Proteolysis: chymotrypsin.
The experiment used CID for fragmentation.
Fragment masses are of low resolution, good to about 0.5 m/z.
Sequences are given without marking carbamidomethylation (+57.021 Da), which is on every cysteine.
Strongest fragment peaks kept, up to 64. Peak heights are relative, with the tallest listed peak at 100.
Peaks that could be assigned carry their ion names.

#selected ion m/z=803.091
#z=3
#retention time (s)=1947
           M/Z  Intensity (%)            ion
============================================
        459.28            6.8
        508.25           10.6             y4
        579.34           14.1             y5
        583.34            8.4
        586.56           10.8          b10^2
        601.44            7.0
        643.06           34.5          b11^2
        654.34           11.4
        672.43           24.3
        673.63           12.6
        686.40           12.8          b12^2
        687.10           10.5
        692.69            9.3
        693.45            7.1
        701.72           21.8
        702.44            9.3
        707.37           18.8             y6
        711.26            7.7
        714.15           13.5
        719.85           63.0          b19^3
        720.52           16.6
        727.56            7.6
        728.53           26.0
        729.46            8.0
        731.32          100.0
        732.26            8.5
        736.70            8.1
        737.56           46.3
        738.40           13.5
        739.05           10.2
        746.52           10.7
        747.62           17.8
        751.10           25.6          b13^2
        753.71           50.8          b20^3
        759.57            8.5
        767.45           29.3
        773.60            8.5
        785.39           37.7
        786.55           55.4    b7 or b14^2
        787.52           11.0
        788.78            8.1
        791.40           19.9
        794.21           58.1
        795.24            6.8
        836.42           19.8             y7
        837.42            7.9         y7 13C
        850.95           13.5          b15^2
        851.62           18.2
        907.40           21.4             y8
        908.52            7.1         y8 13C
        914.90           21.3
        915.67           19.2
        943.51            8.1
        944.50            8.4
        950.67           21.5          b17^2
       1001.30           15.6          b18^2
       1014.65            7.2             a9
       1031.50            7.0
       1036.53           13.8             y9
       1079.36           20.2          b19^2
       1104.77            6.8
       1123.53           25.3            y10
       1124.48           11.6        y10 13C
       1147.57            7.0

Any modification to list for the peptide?
Nope.

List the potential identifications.
SITVRTKKQELSEAEQATRTM, 0.99

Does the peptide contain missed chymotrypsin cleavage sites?
The missed-cleavage count is 1, with no cut after L11.

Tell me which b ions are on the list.
b10, b11, b12, b13, b15, b17, b18, b19 and b20.